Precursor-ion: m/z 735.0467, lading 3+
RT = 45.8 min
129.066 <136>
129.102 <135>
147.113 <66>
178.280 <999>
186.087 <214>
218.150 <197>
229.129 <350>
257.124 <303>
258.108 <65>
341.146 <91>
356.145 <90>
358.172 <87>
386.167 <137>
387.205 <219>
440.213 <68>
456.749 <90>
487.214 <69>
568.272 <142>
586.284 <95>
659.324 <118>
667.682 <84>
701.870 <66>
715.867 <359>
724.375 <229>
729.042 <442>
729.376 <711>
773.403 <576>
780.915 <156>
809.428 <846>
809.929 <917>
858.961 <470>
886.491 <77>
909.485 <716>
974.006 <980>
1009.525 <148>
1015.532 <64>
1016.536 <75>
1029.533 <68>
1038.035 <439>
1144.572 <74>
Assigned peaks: y17^2+ (974.006), y14^2+ isotope (809.929), y14^2+ (809.428), y16^2+ (909.485), p-NH3^3+ (729.376), y7 (773.403), y15^2+ (858.961), p-H2O^3+ (729.042), y19^2+ (1038.035), b14^2+ (715.867), a4 (229.129), b4 (257.124), y12^2+ (724.375), y7^2+ (387.205), b3 (186.087), y2 (218.150), y13^2+ (780.915), y18^2+ (1009.525), b7-H2O (568.272), b5 (386.167), b2 (129.066), y1-H2O (129.102), b13^2+ (659.324), b7 (586.284), b10^2+ (456.749), internal PEE (356.145), a5 (358.172), y8 (886.491), y9 isotope (1016.536), y10 (1144.572), b6 (487.214), y1 (147.113), internal GAE (258.108), y9 (1015.532)
ID: GAGAETVGLRFEELPEETVAK - firm
Modified residues: none; Molecular formula: C96H155N25O34; Calculated mass: 2202.1168 Da; Error: +0.7 ppm; Cleavages seen: 15 of 20; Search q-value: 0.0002; Protein match: Iron-sulfur cluster carrier protein (salA, P50863); Location: 68-88; Taxon: Bacillus subtilis; Residues the ladder does not order: G1-A2, P15-V19

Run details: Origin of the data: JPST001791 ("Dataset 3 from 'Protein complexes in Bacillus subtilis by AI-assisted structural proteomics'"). organism=Bacillus subtilis subsp. subtilis str. 168. Experimental condition: strain: 168; material: cells, soluble proteome; treatment: in-cell crosslinking with DSSO; extract: crosslinked peptides enriched by cation exchange and size exclusion chromatography. For digestion, trypsin was used. Run on Orbitrap Fusion Lumos.